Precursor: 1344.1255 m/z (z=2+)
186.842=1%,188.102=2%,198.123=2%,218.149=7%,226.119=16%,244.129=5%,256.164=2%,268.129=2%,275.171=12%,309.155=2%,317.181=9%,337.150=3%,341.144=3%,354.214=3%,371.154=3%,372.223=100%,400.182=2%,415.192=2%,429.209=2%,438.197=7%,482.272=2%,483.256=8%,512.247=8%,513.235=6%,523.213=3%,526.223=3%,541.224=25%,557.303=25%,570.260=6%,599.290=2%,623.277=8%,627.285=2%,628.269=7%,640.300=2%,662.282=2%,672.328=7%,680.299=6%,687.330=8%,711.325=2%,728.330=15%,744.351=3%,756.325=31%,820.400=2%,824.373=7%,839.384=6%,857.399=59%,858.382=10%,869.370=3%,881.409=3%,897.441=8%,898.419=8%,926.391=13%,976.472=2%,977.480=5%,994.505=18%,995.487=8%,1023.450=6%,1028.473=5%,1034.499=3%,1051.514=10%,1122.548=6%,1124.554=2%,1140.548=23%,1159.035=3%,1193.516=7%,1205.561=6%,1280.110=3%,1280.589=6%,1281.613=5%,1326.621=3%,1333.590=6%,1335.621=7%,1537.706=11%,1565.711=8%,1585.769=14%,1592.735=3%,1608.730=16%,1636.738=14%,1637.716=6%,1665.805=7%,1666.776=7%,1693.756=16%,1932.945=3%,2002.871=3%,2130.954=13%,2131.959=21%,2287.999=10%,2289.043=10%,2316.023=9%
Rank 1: GAP(+15.99)GDRGEP(+15.99)GPP(+15.99)GPAGFAGPPGADGQPGAK [0.60]
Neutral mass: 2686.236 Da
Ions assigned: y2 218.149, y3 275.171, y4 372.223, y6 557.303, y7 672.328, y10 897.441, y11 994.505, y12 1051.514, y13 1122.548, y15 1326.621, y28^2+ 1280.110, b6 570.260, b7 627.285, b8 756.325, b9 869.370, b10 926.391, b11 1023.450, b13 1193.516, b17 1565.711, b18 1636.738, b19 1693.756, b24 2130.954, b26 2316.023, y4-H2O 354.214, y5-NH3 483.256, y11-H2O 976.472, y11-NH3 977.480, y12-NH3 1034.499, a7 599.290, a8 728.330, a17 1537.706, a18 1608.730, precursor-NH3^2+ 1335.621, internal-QP-CO 198.123, internal-QP 226.119, internal-P(+15.99)GP 268.129, internal-GPPG 309.155, internal-PGAD 341.144, internal-P(+15.99)GPP(+15.99)G 438.197, internal-PGADGQ 526.223, internal-P(+15.99)GDRGE 628.269, b24 isotope 2131.959

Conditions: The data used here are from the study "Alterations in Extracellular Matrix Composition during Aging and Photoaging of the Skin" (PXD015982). The sample was obtained from Homo sapiens. Proteolysis was carried out with trypsin. MS/MS acquired on LTQ Orbitrap Velos.